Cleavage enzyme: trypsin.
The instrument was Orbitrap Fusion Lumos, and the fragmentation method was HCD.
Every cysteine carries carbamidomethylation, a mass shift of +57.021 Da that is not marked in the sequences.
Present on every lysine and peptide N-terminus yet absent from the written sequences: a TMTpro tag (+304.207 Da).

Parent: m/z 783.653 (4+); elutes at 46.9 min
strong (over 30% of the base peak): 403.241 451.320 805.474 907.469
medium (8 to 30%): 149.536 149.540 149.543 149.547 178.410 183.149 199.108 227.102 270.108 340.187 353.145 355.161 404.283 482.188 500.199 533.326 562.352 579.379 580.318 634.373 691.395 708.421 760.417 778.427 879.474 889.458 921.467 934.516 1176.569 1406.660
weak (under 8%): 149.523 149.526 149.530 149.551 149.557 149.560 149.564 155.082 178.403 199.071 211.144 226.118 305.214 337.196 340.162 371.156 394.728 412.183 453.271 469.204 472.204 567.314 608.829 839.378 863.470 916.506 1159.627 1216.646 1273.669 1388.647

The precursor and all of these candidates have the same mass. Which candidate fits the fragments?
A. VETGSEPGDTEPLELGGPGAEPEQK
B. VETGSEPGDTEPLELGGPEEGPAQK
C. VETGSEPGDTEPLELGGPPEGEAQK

VETGSEPGDTEPLELGGPGAEPEQK, listed as A. Count the b and y ions that match: 20 for A, 16 for B and 16 for C.

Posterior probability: 99%
Peak assignments:
155.08: int. PG
183.15: int. PL-CO
199.11: int. EP-CO
211.14: int. PL
226.12: int. PGA
227.10: int. EP
270.11: int. PGD
305.21: tag ion
340.19: int. EPL
355.16: int. PEQ
371.16: int. GSEP
394.73: y4-NH3++
403.24: y4++
404.28: b1+
451.32: y1+
453.27: int. PLEL
500.20: int. PGDTE
533.33: b2+
562.35: y2-NH3+
567.31: int. PLELGG
579.38: y2+
580.32: y8++
608.83: y9++
634.37: b3+
691.40: b4+
708.42: y3+
760.42: b5-H2O+
778.43: b5+
805.47: y4+
863.47: y14++
879.47: a6+
889.46: b6-H2O+
907.47: b6+
916.51: y5-H2O+
934.52: y5+
1159.63: y8+
1176.57: b9+
1216.65: y9+
1273.67: y10+
1388.65: b11-H2O+
1406.66: b11+